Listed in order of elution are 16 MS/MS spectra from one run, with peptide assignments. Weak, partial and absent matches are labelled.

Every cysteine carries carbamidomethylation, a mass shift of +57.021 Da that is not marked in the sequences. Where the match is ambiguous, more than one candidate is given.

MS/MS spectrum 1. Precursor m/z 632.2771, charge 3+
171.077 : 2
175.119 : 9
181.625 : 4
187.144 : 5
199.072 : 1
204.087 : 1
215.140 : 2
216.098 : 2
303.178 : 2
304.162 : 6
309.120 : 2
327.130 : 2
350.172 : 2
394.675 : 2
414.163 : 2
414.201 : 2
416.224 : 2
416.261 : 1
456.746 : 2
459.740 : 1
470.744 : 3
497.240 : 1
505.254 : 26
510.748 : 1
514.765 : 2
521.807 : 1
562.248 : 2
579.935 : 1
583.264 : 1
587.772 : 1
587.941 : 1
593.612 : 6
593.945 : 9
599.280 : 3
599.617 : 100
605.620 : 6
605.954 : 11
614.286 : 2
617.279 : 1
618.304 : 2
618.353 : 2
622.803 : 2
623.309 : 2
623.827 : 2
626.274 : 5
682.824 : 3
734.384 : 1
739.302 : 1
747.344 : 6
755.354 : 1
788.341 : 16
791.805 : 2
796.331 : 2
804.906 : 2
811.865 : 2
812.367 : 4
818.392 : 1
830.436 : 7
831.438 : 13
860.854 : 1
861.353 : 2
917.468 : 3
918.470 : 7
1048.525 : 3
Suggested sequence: RRPCEQIS[+79.9663]PEEEER
Confidence: 0.99
Competing matches: none close
Marked peaks: 599.62 [prec-98(3+)] | 505.25 [b8-98(2+)] | 788.34 [y6] | 175.12 [y1] | 304.16 [y2] | 747.34 [b12-98(2+)] | 626.27 [prec-18(3+)] | 812.37 [b13-98(2+) isotope] | 470.74 [b7(2+)] | 682.82 [b11-98(2+)] | 811.87 [b13-98(2+)] | 350.17 [b5(2+)] | 796.33 [b12(2+)] | 414.20 [b6(2+)] | 791.81 [y12(2+)] | 394.68 [y6(2+)] | 618.30 [b10-98(2+)] | 562.25 [y4] | 861.35 [y13-17(2+)] | 860.85 [b13(2+)]

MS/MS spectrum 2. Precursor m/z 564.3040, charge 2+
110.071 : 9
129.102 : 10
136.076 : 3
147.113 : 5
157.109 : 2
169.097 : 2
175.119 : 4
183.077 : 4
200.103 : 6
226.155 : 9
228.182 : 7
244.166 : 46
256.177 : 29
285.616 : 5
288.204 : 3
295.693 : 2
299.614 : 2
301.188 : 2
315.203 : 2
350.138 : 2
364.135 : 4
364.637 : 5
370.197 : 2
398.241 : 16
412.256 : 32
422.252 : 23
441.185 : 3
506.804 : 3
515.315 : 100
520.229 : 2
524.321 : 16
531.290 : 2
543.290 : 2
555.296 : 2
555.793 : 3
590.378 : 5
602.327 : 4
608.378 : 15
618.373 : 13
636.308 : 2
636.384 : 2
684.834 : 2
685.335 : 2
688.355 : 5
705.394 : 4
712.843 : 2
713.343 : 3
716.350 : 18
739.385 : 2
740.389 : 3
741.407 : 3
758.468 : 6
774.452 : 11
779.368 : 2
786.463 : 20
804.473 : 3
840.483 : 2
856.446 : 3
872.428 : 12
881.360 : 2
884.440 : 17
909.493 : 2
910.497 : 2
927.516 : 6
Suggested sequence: RVPS[+79.9663]PVPAPK
Confidence: 0.99
Competing matches: none close
Marked peaks: 515.32 [prec-98(2+)] | 244.17 [y2] | 412.26 [y4] | 256.18 [b2] | 422.25 [b4-98] | 786.46 [b8-98] | 716.35 [b6] | 884.44 [b8] | 608.38 [y6] | 618.37 [b6-98] | 872.43 [y8] | 774.45 [y8-98] | 129.10 [y1-18] | 226.16 [y2-18] | 228.18 [a2] | 688.36 [a6] | 147.11 [y1] | 555.79 [prec-17(2+)] | 856.45 [a8] | 555.30 [prec-18(2+)] | 315.20 [y3] | 520.23 [b4] | 169.10 [int PA]

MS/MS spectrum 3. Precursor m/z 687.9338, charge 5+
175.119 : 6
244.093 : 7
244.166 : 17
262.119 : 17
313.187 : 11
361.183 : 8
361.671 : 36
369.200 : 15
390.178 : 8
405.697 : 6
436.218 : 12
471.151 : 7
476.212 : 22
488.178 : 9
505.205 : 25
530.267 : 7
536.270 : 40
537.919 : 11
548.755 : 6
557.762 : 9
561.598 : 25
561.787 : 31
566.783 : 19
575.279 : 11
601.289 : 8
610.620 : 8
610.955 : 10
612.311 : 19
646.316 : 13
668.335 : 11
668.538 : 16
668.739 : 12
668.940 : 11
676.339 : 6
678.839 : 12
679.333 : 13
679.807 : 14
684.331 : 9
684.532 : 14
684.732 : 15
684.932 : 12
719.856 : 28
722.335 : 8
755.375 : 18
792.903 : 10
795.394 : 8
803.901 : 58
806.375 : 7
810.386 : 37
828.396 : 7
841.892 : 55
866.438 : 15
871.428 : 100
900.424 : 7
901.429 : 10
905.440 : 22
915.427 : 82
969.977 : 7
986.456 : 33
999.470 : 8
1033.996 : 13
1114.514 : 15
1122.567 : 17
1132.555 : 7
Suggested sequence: RRS[+79.9663]LEPAENVHGAGGAFPASQTPSKPASADGHR
Confidence: 0.85
Competing matches: something else 0.15
Marked peaks: 915.43 [b17(2+)] | 803.90 [y16(2+)] | 841.89 [b16(2+)] | 536.27 [y16(3+)] | 810.39 [y8] | 361.67 [b5(2+)] | 561.79 [y11(2+)] | 719.86 [y14(2+)] | 561.60 [b16(3+)] | 905.44 [y28(3+)] | 612.31 [y12(2+)] | 755.38 [y15(2+)] | 1122.57 [y11] | 668.54 [prec-98(5+) isotope] | 684.73 [prec-17(5+) isotope] | 866.44 [b17-98(2+)] | 369.20 [y3] | 684.53 [prec-17(5+)] | 1034.00 [y22(2+)] | 668.74 [prec-98(5+) 2nd isotope] | 684.93 [prec-17(5+) 2nd isotope] | 575.28 [b4-18] | 313.19 [int PSK] | 668.94 [prec-98(5+) 3rd isotope] | 668.34 [prec-98(5+)] | 537.92 [b15(3+)] | 610.96 [b17(3+) isotope] | 792.90 [b16-98(2+)] | 684.33 [prec-18(5+)] | 999.47 [b19(2+)] | 610.62 [b17(3+)] | 795.39 [y16-17(2+)] | 722.34 [b5] | 969.98 [y20(2+)] | 806.38 [b15(2+)] | 244.09 [int EN] | 405.70 [y8(2+)] | 676.34 [y13(2+)] | 175.12 [y1]

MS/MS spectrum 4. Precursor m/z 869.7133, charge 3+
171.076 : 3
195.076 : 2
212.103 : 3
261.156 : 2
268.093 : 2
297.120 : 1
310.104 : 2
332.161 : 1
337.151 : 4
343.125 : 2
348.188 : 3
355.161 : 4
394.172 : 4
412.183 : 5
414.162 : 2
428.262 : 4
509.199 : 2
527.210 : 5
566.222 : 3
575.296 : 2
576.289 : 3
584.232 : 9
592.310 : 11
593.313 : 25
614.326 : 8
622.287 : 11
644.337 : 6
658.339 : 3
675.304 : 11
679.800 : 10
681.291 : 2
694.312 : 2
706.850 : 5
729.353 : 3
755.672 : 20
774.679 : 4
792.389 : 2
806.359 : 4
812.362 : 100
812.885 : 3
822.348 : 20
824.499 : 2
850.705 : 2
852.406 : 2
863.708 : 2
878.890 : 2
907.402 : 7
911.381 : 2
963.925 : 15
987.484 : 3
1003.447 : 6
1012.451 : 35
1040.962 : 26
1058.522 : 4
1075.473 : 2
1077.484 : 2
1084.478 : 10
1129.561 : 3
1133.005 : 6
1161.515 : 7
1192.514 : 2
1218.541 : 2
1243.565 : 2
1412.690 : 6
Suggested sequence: GDP[+15.9949]GPSGPP[+15.9949]GLP[+15.9949]GDDGERGDDGEVGPR
Confidence: 0.70
Competing matches: something else 0.30
Marked peaks: 812.36 [y25(3+)] | 1012.45 [y20(2+)] | 1040.96 [y21(2+)] | 822.35 [y16(2+)] | 963.93 [y19(2+)] | 622.29 [y12(2+)] | 1084.48 [y22(2+)] | 679.80 [y13(2+)] | 584.23 [b7] | 614.33 [y6] | 1161.52 [y24(2+)] | 907.40 [y18(2+)] | 1003.45 [y20-18(2+)] | 1133.01 [y23(2+)] | 412.18 [int P[+15.9949]GPSG] | 527.21 [b6] | 774.68 [y24(3+)] | 428.26 [y4] | 355.16 [int P[+15.9949]GPS] | 171.08 [int P[+15.9949]G] | 729.35 [y7] | 566.22 [b7-18] | 878.89 [y17(2+)] | 343.13 [b4] | 1243.57 [y12] | 681.29 [b8] | 850.71 [y26(3+)] | 863.71 [prec-18(3+)] | 509.20 [b6-18] | 1077.48 [b12] | 268.09 [b3-18] | 1075.47 [y22-18(2+)]

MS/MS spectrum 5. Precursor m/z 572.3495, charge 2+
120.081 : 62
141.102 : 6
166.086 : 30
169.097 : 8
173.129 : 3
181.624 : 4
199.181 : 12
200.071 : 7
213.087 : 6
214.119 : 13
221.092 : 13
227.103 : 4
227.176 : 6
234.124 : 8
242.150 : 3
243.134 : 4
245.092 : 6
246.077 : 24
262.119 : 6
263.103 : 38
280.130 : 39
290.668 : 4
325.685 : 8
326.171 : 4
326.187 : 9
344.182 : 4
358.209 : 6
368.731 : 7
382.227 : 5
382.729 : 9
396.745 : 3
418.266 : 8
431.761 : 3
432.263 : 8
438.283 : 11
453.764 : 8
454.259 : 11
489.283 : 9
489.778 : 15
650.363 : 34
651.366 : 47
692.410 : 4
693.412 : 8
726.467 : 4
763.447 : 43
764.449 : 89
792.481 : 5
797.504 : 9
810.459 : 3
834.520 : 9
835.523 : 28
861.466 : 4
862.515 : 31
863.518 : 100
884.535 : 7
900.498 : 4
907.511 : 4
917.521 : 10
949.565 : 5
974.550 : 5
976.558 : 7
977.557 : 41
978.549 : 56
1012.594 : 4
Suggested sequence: ILFRPVASQL
Confidence: 0.70
Competing matches: something else 0.30
Marked peaks: 120.08 [immonium F] | 199.18 [a2] | 917.52 [y8] | 797.50 [b7] | 884.54 [b8] | 227.18 [b2] | 900.50 [y8-17] | 243.13 [y2-17] | 1012.59 [b9] | 726.47 [b6] | 242.15 [y2-18]

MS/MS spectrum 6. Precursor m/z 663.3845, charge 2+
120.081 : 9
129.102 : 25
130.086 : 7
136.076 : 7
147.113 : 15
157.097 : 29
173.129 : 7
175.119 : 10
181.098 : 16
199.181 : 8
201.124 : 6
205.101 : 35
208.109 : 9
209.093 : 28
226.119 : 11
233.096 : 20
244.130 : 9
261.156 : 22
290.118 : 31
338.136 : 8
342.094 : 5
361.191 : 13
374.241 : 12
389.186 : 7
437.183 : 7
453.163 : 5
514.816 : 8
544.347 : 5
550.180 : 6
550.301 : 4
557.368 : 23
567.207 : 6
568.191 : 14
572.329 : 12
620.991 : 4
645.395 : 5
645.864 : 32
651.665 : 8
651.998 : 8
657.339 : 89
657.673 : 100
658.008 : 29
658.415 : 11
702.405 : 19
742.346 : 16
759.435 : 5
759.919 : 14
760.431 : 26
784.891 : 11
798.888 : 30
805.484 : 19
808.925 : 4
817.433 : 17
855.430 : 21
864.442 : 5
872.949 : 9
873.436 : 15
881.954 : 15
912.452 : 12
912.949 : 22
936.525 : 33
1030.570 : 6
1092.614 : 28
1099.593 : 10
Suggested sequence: LIGPNAPLIFDR
Confidence: 0.65
Competing matches: something else 0.35
Marked peaks: 760.43 [y6] | 1099.59 [y10] | 175.12 [y1] | 120.08 [immonium F] | 199.18 [a2] | 759.44 [b8-17] | 550.30 [y4]

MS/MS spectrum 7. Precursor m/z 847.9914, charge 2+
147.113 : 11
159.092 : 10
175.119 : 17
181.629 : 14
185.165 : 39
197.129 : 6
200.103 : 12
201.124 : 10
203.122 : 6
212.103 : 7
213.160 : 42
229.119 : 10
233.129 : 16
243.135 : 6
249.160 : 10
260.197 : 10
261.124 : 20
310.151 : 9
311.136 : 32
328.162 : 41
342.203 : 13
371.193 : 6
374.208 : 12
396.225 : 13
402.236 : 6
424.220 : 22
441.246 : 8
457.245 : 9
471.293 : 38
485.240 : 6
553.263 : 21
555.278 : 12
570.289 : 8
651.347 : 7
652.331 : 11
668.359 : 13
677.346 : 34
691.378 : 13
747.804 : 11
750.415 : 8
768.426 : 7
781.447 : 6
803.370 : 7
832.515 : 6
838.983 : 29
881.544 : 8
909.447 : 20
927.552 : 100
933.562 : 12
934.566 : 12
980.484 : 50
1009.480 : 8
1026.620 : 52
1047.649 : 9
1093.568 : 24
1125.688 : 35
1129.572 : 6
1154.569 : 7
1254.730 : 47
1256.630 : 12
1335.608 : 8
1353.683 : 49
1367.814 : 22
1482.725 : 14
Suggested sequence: QAQIEVVPSAS[+27.9949]ALIIK
Confidence: 0.45
Competing matches: QAQIEVVPS[+27.9949]ASALIIK 0.40; something else 0.15
Marked peaks (best match): 927.55 [y9] | 1026.62 [y10] | 1254.73 [y12] | 328.16 [b3] | 1125.69 [y11] | 311.14 [b3-17] | 838.98 [prec-18(2+)] | 1367.81 [y13] | 424.22 [b4-17] | 553.26 [b5-17] | 342.20 [int IEV] | 200.10 [b2] | 555.28 [int PSAS[+27.9949]AL] | 652.33 [b6-17] | 147.11 [y1] | 260.20 [y2] | 201.12 [int EV-28] | 229.12 [int EV] | 310.15 [b3-18] | 441.25 [b4] | 570.29 [b5] | 750.42 [b7-18] | 768.43 [b7] | 651.35 [b6-18] | 243.14 [int IE] | 371.19 [int QIE] | 197.13 [int VP]

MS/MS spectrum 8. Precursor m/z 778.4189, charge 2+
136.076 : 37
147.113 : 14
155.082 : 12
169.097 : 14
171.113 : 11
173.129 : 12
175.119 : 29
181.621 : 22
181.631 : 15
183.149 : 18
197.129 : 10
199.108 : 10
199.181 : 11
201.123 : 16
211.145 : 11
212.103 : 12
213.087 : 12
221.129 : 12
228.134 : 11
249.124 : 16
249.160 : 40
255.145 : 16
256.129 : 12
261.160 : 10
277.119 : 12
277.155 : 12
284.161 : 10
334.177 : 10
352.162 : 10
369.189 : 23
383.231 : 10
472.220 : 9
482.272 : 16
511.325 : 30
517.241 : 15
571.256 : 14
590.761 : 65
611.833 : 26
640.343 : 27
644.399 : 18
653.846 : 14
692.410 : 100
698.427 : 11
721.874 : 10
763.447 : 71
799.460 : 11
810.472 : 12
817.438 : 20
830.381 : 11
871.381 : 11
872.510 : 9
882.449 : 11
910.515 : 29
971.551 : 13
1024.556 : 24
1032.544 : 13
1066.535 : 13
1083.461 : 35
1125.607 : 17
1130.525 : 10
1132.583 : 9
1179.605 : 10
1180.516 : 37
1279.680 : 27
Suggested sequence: LYGPTNFAPIINHV
Confidence: 0.99
Competing matches: none close
Marked peaks: 692.41 [y6] | 763.45 [y7] | 249.16 [a2] | 136.08 [immonium Y] | 910.52 [y8] | 640.34 [y12(2+)] | 1279.68 [y12] | 611.83 [y11(2+)] | 1024.56 [y9] | 369.19 [y3] | 183.15 [int PI-28] | 1125.61 [y10] | 255.15 [y2] | 482.27 [y4] | 169.10 [int AP] | 277.16 [b2] | 155.08 [int GP] | 256.13 [int GPT] | 171.11 [int PT-28] | 228.13 [int IN] | 211.15 [int PI] | 334.18 [b3] | 199.11 [int PT] | 352.16 [y3-17] | 721.87 [y13(2+)]

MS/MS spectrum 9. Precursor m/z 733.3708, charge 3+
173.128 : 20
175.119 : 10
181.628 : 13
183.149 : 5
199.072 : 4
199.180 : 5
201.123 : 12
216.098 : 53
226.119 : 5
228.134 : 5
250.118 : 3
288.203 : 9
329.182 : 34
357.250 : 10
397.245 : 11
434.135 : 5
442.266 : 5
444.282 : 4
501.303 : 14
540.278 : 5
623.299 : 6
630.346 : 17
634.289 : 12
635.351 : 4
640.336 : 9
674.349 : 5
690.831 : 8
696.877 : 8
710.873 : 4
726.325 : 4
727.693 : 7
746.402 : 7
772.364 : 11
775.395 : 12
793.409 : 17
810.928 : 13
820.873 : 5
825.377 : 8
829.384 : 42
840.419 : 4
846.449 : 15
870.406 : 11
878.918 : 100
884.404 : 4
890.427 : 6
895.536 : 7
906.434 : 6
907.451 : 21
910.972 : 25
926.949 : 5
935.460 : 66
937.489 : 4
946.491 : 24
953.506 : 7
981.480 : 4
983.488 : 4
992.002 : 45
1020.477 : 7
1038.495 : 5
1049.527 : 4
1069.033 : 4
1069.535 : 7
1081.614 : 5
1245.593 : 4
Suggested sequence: none found

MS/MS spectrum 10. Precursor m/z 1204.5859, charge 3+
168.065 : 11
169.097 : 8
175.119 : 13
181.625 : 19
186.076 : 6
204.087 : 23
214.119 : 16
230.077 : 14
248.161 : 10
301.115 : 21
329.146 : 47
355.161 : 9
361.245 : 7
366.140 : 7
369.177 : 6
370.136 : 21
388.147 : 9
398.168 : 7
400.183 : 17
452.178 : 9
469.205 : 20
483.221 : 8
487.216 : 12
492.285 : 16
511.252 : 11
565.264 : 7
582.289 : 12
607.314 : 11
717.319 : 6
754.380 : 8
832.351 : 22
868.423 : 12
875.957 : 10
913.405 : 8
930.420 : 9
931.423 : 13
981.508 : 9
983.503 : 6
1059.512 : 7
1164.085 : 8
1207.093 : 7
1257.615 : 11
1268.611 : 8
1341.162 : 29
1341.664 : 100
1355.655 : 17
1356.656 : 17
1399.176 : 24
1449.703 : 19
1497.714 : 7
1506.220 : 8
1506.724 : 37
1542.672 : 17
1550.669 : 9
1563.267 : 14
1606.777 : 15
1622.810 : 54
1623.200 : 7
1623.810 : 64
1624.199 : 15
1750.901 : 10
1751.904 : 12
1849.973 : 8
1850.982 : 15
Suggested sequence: VNDASINTDPATSASAMDVKPAVSSAEINFDMLTK with an M+1 precursor
Confidence: 0.98
Competing matches: none close
Marked peaks: 1341.66 [y26(2+) isotope] | 1623.81 [y15 isotope] | 1622.81 [y15] | 329.15 [b3] | 1506.72 [y29(2+) isotope] | 1341.16 [y26(2+)] | 301.12 [int NDA] | 469.21 [b5-18] | 1356.66 [y12 isotope] | 1355.66 [y12] | 400.18 [b4] | 214.12 [b2] | 492.29 [y4] | 1850.98 [y17 isotope] | 931.42 [b9 isotope] | 582.29 [b6-18] | 1751.90 [y16 isotope] | 868.42 [y7] | 487.22 [b5] | 607.31 [y5] | 1750.90 [y16] | 875.96 [y16(2+)] | 248.16 [y2] | 981.51 [y8] | 930.42 [b9] | 388.15 [int NDAS] | 1849.97 [y17] | 754.38 [y6] | 1268.61 [y11] | 1506.22 [y29(2+)] | 361.25 [y3] | 1497.71 [y29-17(2+)] | 369.18 [y6-17(2+)]

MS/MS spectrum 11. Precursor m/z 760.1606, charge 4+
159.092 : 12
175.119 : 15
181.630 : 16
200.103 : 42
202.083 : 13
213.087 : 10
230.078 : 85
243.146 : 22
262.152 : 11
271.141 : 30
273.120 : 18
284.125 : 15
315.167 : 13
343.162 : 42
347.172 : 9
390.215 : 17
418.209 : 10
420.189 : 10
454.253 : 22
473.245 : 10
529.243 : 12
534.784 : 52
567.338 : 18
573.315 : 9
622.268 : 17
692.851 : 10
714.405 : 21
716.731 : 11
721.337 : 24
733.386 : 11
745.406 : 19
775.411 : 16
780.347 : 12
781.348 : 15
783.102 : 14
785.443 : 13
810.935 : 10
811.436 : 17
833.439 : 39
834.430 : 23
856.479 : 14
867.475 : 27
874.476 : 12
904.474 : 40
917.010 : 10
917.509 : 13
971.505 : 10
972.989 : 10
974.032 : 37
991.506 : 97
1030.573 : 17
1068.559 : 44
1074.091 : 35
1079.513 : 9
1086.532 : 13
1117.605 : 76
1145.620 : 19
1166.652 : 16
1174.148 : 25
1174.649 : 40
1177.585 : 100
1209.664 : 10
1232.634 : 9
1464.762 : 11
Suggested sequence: AAGAFSNALSSLNVLRPGEIPDAAFIHAAR with an M+1 precursor
Confidence: 0.98
Competing matches: none close
Marked peaks: 1117.61 [y21(2+)] | 534.78 [y10(2+)] | 1068.56 [y10] | 200.10 [b3] | 1174.65 [y22(2+) isotope] | 974.03 [y18(2+)] | 1074.09 [y20(2+)] | 271.14 [b4] | 867.48 [y16(2+)] | 1174.15 [y22(2+)] | 454.25 [y4] | 243.15 [a4] | 714.41 [y6] | 745.41 [y21(3+)] | 273.12 [int SNA] | 567.34 [y5] | 1030.57 [y19(2+)] | 811.44 [y15(2+) isotope] | 390.22 [a5] | 284.13 [int PGE] | 175.12 [y1] | 783.10 [y22(3+)] | 856.48 [y8] | 785.44 [y7] | 315.17 [int SLN] | 917.51 [y17(2+) isotope] | 1464.76 [y14] | 418.21 [b5] | 917.01 [y17(2+)] | 1209.66 [y23(2+)] | 971.51 [y9] | 420.19 [int AFSN] | 810.94 [y15(2+)] | 347.17 [int AGAF]

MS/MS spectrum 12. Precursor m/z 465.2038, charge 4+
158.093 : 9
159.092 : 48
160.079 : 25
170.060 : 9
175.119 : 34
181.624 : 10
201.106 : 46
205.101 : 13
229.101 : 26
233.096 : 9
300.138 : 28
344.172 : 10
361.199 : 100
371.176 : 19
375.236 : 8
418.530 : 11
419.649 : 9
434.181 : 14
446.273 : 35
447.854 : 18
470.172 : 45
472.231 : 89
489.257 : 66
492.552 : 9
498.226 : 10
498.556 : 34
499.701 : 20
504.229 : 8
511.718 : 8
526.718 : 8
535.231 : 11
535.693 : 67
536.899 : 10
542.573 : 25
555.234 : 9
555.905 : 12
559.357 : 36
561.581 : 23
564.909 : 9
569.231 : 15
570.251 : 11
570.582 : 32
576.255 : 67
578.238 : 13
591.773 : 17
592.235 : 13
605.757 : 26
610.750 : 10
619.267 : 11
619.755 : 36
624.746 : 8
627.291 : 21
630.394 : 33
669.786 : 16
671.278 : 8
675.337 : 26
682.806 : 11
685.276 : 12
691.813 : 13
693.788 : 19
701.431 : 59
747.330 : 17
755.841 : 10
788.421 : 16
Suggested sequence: MTDQEAIQDLWQWR and a calcium ion in place of two protons (+37.947 Da), position not fixed by the fragments
Confidence: 0.90
Competing matches: none close
Marked peaks: 361.20 [y2] | 472.23 [y3-17] | 489.26 [y3] | 159.09 [immonium W] | 175.12 [y1] | 675.34 [y4] | 627.29 [y9(2+)] | 747.33 [y11-17(2+)] | 591.77 [y8(2+)] | 788.42 [y5] | 205.10 [a2] | 691.81 [y10(2+)] | 535.23 [y7(2+)] | 682.81 [y10-18(2+)] | 344.17 [y2-17] | 755.84 [y11(2+)] | 233.10 [b2] | 158.09 [y1-17] | 526.72 [y7-17(2+)]

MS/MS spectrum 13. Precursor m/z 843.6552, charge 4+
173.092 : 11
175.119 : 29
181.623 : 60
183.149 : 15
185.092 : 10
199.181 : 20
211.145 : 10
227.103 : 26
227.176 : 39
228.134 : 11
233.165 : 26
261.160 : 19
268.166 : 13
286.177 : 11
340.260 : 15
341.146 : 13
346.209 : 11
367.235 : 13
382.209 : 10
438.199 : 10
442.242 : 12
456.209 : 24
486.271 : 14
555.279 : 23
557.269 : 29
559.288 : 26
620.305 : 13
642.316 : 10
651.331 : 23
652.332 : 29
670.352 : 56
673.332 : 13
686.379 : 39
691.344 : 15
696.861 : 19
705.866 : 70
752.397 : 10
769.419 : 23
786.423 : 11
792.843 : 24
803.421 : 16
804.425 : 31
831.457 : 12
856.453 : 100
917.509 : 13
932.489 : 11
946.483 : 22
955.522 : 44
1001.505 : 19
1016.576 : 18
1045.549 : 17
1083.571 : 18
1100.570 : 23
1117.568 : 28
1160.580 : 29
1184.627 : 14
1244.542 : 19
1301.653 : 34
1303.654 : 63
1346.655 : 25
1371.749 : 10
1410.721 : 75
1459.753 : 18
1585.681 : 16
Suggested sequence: FILDGWHEMDPENPLFQPSPSM[+15.9949]NNLVAQK with an M+1 precursor
Confidence: 0.50
Competing matches: FILDGWHEMDPENPLFQPSP[+15.9949]SMNNLVAQK with an M+1 precursor 0.10; something else 0.40
Marked peaks (best match): 1301.65 [y12] | 1117.57 [y10] | 559.29 [y10(2+)] | 233.17 [a2] | 792.84 [b13(2+)] | 769.42 [y7-17] | 651.33 [y12(2+)] | 1244.54 [b10] | 261.16 [b2] | 346.21 [y3]

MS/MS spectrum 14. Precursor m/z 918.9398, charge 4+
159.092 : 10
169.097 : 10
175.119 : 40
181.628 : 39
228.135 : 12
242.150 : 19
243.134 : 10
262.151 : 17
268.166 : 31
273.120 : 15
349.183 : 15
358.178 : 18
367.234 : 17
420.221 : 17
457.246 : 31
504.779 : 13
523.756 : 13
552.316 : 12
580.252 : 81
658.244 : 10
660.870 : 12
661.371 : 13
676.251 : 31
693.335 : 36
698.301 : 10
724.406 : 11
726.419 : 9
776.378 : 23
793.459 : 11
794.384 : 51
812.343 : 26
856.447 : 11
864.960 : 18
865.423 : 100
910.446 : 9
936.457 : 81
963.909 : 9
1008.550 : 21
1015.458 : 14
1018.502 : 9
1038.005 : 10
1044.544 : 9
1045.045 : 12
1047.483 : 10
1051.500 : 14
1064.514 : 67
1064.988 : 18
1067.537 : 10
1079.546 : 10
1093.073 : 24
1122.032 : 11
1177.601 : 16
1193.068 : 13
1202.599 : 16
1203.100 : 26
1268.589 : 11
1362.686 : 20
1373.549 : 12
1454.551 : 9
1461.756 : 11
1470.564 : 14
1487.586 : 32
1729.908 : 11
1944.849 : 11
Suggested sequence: GSQWGCPDNELENPPYVPAVVGGALQAATICASSR with an M+1 precursor
Confidence: 0.99
Competing matches: none close
Marked peaks: 865.42 [y8] | 580.25 [y5] | 936.46 [y9] | 1064.51 [y10] | 794.38 [y7] | 175.12 [y1] | 693.34 [y6] | 1487.59 [b13] | 457.25 [int PPYV] | 676.25 [b6] | 268.17 [int VPA] | 1093.07 [y22(2+)] | 776.38 [y7-18] | 1362.69 [y14] | 242.15 [int LQ] | 864.96 [y18(2+)] | 358.18 [int PPY] | 420.22 [y4] | 262.15 [y2] | 367.23 [int VPAV] | 1177.60 [y11] | 273.12 [b3] | 349.18 [y3] | 1470.56 [b13-17] | 523.76 [y10-18(2+)] | 1045.05 [y21(2+) isotope] | 1373.55 [b12] | 1461.76 [y15] | 856.45 [y18-17(2+)] | 698.30 [int PDNELE] | 658.24 [b6-18] | 159.09 [immonium W] | 169.10 [int PA] | 1047.48 [y10-17] | 243.13 [int EL] | 1044.54 [y21(2+)]

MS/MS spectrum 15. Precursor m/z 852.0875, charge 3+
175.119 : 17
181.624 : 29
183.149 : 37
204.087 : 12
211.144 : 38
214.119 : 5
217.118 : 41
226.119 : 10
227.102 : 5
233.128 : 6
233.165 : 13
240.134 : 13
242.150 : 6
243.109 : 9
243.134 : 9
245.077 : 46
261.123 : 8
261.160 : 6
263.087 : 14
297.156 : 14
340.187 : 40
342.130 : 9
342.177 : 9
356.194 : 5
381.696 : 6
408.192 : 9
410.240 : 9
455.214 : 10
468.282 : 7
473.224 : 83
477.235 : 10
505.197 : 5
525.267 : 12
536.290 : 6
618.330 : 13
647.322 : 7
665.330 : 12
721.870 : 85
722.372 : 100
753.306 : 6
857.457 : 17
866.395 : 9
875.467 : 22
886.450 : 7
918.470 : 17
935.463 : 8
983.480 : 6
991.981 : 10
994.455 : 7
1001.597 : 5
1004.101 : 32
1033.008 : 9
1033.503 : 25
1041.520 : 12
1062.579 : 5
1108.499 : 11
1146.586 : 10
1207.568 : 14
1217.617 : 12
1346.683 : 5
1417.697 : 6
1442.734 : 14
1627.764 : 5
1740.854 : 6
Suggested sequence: EKPYFPIPEDYTFIQNVPLED
Confidence: 0.90
Competing matches: none close
Marked peaks: 473.22 [y4] | 245.08 [y2-18] | 340.19 [int IPE] | 875.47 [b7] | 857.46 [b7-18] | 263.09 [y2] | 618.33 [int PYFPI] | 240.13 [b2-18] | 665.33 [b5] | 1041.52 [b17(2+)] | 525.27 [int YTFI] | 1146.59 [b19(2+)] | 455.21 [y4-18] | 991.98 [b16(2+)] | 408.19 [int PYF] | 1033.01 [b17-17(2+)] | 342.13 [int PED] | 342.18 [int QNV] | 647.32 [b5-18] | 381.70 [b6(2+)] | 1740.85 [b14] | 753.31 [int PEDYTF] | 536.29 [int KPYF] | 1627.76 [b13] | 505.20 [int PEDY] | 356.19 [int IQN]

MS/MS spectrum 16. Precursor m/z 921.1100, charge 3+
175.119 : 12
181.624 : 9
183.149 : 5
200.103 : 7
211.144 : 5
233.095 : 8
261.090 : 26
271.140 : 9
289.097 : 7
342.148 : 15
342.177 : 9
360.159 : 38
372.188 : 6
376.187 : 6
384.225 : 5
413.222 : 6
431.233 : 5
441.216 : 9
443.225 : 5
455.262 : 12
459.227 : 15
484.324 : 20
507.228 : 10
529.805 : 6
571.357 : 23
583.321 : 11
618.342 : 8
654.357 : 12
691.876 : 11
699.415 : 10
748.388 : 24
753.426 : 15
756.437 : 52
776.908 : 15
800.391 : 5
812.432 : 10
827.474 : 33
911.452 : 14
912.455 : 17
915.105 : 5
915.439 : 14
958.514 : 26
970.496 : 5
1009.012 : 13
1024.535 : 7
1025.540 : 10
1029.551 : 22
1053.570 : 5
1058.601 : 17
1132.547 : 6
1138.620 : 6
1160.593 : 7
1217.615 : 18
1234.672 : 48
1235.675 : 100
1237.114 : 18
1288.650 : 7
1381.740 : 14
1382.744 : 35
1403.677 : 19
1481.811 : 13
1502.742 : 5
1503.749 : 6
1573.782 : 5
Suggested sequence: unknown

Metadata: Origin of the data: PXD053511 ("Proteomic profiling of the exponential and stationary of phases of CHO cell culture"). The biological source of the sample is Cricetulus griseus. Sample conditions: strain: CHO-K1GS (non-antibody producing); material: cell pellet; medium: CD FortiCHO with 4 mM L-glutamine; treatment: cycloheximide before harvest; dose: 100 µg/ml for 5 min; time: 96 h (exponential phase). The protease here was trypsin. Data were collected with HCD fragmentation on Orbitrap Eclipse.